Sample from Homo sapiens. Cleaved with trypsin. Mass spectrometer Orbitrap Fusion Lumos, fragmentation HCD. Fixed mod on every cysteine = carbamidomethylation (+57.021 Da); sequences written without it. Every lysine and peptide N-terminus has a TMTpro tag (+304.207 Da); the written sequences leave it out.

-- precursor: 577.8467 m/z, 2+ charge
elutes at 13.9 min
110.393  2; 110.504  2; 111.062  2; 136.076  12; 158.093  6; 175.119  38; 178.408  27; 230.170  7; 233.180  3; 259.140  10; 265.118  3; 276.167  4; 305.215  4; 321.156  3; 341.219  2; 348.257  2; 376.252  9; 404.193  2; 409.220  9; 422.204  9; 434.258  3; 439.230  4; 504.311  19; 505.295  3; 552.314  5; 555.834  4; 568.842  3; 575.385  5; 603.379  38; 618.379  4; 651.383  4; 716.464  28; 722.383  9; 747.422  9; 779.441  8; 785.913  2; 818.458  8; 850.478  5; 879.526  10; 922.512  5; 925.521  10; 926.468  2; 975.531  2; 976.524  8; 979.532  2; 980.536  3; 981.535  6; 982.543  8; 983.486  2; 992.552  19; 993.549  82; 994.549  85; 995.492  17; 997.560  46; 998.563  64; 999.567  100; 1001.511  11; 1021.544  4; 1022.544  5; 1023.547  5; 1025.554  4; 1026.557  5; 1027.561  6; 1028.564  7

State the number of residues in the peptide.
The peptide is 7 residues long.

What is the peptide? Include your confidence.
AQVIYTR
Est. probability: 99%

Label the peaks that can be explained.
y1 175.119, y2 276.167, y3 439.230, y4 552.314, y5 651.383, y6 779.441, b1 376.252, b2 504.311, b3 603.379, b4 716.464, b5 879.526, y1-17 158.093, y2-17 259.140, y3-17 422.204, a1 348.257, a3 575.385, prec-18^2 568.842, int QVI 341.219, imm. Y 136.076, cleaved tag 305.215
Likely co-fragmented peptide: EALEAYR, charge 2, m/z 578.32; its peaks: y3 409.220, b2 505.295, b3 618.379, y6 722.383, b4 747.422, b5 818.458